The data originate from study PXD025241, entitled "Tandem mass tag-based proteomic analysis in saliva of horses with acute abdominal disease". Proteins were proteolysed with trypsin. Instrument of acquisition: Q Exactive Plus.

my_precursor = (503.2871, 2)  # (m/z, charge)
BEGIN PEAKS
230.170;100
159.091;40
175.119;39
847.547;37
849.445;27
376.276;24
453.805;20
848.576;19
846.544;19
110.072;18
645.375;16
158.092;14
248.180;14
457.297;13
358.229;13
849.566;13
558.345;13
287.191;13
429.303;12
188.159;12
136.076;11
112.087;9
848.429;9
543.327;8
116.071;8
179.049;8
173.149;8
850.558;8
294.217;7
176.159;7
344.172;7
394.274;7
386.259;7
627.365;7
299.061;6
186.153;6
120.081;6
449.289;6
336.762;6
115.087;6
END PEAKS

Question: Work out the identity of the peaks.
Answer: y1 +R (175.12) | b1 +(tmt)-G (287.19) | b2 +A (358.23) | b3 +V (457.30) | b4 +T (558.35) | b5 +S (645.38) | y1-NH3 (158.09) | y2-NH3 (344.17) | b5-H2O (627.37) | a3 (429.30) | imm. R-NH3 (112.09) | imm. W (159.09) | cleaved tag (230.17)

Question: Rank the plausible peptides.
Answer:
#1 (tmt)-GAVTSWR: 99%